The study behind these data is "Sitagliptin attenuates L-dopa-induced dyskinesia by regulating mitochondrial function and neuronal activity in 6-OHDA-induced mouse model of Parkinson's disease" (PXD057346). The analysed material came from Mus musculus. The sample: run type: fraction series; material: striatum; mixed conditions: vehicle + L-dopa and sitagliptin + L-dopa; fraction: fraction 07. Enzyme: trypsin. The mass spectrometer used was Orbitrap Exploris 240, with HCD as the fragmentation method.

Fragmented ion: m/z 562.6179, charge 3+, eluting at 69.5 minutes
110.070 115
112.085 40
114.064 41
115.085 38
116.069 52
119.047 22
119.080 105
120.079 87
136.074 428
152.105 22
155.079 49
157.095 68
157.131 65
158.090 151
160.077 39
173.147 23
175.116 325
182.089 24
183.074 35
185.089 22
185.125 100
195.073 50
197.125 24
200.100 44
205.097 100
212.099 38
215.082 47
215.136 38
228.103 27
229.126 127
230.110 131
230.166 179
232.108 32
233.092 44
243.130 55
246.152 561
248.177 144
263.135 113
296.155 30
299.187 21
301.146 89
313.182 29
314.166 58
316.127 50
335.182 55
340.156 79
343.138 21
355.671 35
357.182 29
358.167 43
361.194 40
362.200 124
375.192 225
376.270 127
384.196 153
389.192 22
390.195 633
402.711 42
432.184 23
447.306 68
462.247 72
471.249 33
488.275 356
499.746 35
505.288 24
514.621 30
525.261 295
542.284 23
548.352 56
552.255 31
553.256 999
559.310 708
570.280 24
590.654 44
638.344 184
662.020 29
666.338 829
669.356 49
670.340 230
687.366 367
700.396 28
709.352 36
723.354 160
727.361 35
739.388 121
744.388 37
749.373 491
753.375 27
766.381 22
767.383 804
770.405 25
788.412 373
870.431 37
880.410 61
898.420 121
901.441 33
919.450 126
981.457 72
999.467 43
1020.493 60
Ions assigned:
112.085,imm. R-NH3
136.074,imm. Y
157.131,internal AL-CO
158.090,y1-NH3
175.116,y1
185.125,internal AL
197.125,internal LT-H2O
200.100,internal QA
205.097,internal TM-CO
212.099,internal TQ-H2O
215.082,internal TM-H2O
215.136,internal LT
229.126,y2-NH3
230.110,internal TQ
230.166,cleaved tag
233.092,internal TM
243.130,internal LE
246.152,y2
296.155,internal ALE-H2O
301.146,internal TQA
313.182,internal QAL
314.166,internal ALE
335.182,y6-H2O²⁺
357.182,y3-H2O
358.167,y3-NH3
362.200,a1
375.192,y3
390.195,b1
432.184,internal MTQA
471.249,y4-NH3
488.275,y4
525.261,a2
542.284,y5-NH3
553.256,b2
559.310,y5
638.344,a3
666.338,b3
669.356,y6-H2O
670.340,y6-NH3
687.366,y6
739.388,a4
749.373,b4-H2O
767.383,b4
770.405,y7-H2O
788.412,y7
870.431,a5
880.410,b5-H2O
898.420,b5
901.441,y8-H2O
919.450,y8
981.457,b6-H2O
999.467,b6
1020.493,y9
First choice: [+229.1629]-C[+57.0215]YLTMTQALEAR
Confidence: 0.99
Mods: a TMT 6/10/11-plex tag on the N-terminus and carbamidomethylation on C1
Molecular formula: C69[13C]4H121N18[15N]O22S2
Precursor error: -9.5 ppm
Share of listed intensity explained: 81%
Cleavages seen: 11 of 11
Species: Mus musculus
Precursor neutral mass: 1684.832 Da